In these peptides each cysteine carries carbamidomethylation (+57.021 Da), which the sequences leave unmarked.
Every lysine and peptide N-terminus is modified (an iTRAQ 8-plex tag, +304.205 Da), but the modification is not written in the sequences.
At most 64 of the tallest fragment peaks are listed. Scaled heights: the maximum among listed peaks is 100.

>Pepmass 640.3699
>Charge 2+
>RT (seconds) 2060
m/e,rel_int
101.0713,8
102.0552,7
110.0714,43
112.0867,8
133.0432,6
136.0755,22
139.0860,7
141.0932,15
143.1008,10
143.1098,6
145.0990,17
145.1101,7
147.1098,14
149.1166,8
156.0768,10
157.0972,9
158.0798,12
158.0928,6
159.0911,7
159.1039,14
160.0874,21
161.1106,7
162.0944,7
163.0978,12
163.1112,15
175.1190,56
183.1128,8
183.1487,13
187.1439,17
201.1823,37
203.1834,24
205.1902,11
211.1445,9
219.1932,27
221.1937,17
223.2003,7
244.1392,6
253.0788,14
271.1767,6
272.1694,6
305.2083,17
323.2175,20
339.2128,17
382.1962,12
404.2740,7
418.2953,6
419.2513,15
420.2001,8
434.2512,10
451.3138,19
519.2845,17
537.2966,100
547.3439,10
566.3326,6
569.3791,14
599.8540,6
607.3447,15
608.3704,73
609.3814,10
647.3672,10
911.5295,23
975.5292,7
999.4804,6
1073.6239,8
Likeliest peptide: NIDM(ox)VVIR
Reliability: probable, 90%
Formula: C48[13C]7H98N15[15N]O16S
Explained intensity: 20%
Backbone bonds with an ion: 3 of 7
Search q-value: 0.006
Organism: Penaeus vannamei
Measured neutral mass: 1278.725 Da
Annotation: 112.09 = immonium R-NH3 | 158.09 = y1-NH3 | 175.12 = y1 | 271.18 = y2-NH3 | 419.25 = b1 | 569.38 = y5-CH4SO | 608.37 = parent-CH4SO++ | 647.37 = b3 | 975.53 = b6-NH3

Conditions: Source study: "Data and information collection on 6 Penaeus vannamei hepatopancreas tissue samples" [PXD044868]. The material is from Penaeus vannamei. Sample details: material: hepatopancreas; treatment: white spot syndrome virus infection; time: 12 h post infection. The proteins underwent trypsin digestion. MS/MS acquired on Q Exactive HF.